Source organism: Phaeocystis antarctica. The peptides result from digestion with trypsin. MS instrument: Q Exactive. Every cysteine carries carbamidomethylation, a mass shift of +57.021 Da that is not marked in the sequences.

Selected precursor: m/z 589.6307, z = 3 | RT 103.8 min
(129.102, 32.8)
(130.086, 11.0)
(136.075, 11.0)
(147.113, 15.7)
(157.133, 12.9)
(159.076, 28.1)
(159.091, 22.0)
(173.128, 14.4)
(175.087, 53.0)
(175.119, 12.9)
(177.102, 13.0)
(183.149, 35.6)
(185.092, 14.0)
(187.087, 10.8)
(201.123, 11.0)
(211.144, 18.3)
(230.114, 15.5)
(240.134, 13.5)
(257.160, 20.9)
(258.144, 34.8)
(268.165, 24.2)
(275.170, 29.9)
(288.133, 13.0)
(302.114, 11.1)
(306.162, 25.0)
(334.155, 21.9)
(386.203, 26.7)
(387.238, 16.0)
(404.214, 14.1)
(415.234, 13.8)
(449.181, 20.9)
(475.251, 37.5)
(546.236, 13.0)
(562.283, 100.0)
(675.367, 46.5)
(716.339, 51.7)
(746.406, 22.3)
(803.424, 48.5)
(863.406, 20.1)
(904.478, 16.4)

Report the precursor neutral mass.
1765.870 Da = 3 × (m/z − 1.00728).

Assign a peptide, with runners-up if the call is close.
FWDPLGFTGALSAEQK, 0.99

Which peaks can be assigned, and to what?
562.283 → y5
716.339 → b6
803.424 → y8
675.367 → y6
475.251 → y4
183.149 → int(PL-CO)
258.144 → y2-NH3
129.102 → y1-H2O
275.170 → y2
159.076 → int(TG)
386.203 → y3-H2O
306.162 → a2
268.165 → int(PLG)
746.406 → y7
159.091 → immonium W
334.155 → b2
257.160 → y2-H2O
449.181 → b3
863.406 → b7
211.144 → int(PL)
904.478 → y9
147.113 → y1
230.114 → int(TGA)
173.128 → int(LS-CO)
404.214 → y3
415.234 → int(PLGF)
546.236 → b4
302.114 → int(WD)
201.123 → int(LS)
130.086 → y1-NH3

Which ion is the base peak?
m/z 562.283: y5, the last 5 residues (SAEQK), charge 1+.

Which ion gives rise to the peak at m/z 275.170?
The peak at m/z 275.170 comes from y2, that is, the last 2 residues (QK), charge 1+.

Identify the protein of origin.
Uncharacterized protein (PANT1444_LOCUS8826, A0A7S0HJ62), residues 158 to 173.